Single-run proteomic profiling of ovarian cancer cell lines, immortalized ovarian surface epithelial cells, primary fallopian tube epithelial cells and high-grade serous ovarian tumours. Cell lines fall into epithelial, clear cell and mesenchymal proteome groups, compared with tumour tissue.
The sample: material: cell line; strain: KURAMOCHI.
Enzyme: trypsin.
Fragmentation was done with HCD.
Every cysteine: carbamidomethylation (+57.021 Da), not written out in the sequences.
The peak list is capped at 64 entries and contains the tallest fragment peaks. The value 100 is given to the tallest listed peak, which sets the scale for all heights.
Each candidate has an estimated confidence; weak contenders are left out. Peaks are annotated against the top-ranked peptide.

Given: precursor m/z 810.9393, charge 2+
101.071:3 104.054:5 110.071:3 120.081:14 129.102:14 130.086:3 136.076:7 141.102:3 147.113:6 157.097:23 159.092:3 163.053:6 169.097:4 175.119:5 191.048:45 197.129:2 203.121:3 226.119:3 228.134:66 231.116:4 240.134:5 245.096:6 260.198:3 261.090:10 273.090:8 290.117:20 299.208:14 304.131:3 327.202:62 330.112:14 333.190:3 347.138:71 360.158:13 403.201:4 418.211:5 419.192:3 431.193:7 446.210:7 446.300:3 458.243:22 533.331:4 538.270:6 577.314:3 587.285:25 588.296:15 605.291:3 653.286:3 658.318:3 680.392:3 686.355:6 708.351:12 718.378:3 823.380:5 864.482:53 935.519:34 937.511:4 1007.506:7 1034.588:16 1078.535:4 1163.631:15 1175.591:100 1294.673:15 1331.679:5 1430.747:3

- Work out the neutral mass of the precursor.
  Mass (neutral) 1619.864 Da, computed as (m/z − 1.00728) × 2.

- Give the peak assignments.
  * 147.113 = y1 +K
* 260.198 = y2 +L
* 446.300 = y4 +SV
* 533.331 = y5 +S
* 680.392 = y6 +F
* 864.482 = y8 +PS
* 935.519 = y9 +A
* 1034.588 = y10 +V
* 1163.631 = y11 +E
* 1294.673 = y12 +M
* 157.097 = b1 +(+43.01)-L
* 228.134 = b2 +A
* 327.202 = b3 +V
* 458.243 = b4 +M
* 587.285 = b5 +E
* 686.355 = b6 +V
* 130.086 = y1-NH3
* 129.102 = a1
* 299.208 = a3
* 141.102 = internal-AP-CO
* 169.097 = internal-AP
* 203.121 = internal-VM-CO
* 231.116 = internal-VM
* 261.090 = internal-ME
* 360.158 = internal-VME
* 419.192 = internal-PSFS
* 431.193 = internal-AVME
* 605.291 = internal-PSFSSV
* 104.054 = imm(M)
* 120.081 = imm(F)

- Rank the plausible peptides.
  (+43.01)-LAVMEVAPSFSSVLK, 0.99

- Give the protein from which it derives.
  Myosin light chain kinase, smooth muscle (MYLK, Q15746), residues 507 to 521.

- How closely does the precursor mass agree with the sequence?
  +2.9 ppm, based on a calculated m/z of 810.9369.

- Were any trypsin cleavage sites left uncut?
  No, none.